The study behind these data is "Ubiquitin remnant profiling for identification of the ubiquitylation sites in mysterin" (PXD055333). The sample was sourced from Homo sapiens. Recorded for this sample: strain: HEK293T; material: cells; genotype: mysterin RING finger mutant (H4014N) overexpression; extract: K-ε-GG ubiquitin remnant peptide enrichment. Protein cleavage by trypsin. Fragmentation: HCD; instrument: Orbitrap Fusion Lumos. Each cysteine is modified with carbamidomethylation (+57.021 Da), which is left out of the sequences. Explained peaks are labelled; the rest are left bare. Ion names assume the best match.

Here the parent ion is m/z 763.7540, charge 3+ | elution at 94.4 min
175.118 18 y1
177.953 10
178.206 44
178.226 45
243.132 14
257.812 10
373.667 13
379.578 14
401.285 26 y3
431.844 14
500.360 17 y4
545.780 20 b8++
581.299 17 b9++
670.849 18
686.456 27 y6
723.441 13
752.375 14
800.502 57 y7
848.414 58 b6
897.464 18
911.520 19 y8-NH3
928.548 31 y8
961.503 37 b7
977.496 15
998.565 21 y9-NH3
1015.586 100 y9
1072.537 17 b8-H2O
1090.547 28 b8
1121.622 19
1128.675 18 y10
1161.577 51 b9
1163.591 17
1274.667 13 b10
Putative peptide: K[+114.0429]FESEILEAISQNSVVIIR
Reliability: 0.99
Elemental formula: C101H169N27O33; Intensity explained: 67%; Bonds covered: 11 of 18; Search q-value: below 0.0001; From protein: ATP-dependent RNA helicase A (DHX9, Q08211); Location: 392-410; Organism: Homo sapiens; Neutral mass: 2288.240 Da